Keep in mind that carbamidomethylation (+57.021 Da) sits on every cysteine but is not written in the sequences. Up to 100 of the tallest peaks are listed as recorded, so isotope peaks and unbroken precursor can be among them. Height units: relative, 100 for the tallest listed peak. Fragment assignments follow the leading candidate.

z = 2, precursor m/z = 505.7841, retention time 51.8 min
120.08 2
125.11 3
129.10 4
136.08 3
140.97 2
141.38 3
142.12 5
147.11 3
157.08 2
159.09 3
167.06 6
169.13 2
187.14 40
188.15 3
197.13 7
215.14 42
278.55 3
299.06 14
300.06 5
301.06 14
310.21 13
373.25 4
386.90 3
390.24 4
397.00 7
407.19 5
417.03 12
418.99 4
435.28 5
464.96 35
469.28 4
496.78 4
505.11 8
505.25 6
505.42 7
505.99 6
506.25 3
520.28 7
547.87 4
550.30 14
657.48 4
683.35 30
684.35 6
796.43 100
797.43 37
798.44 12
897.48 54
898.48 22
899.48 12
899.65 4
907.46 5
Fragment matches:
147.11: y1
407.19: y3
520.28: y4
683.35: y5
796.43: y6
897.48: y7
215.14: b2
129.10: y1-H2O
197.13: b2-H2O
310.21: b3-H2O
187.14: a2
496.78: precursor-H2O(2+)
390.24: LYL internal
136.08: Y immonium
188.15: a2 M+1
684.35: y5 M+1
797.43: y6 M+1
798.44: y6 M+2
898.48: y7 M+1
899.48: y7 M+2
Ranking:
1. ITLYLMEK, probability 99%
Modifications: none | Molecular formula: C47H79N9O13S | Theoretical neutral mass: 1009.5518 Da | Order taken from the database: M6-E7

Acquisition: The sample was sourced from Homo sapiens. Protease: trypsin. The spectra were recorded with HCD fragmentation.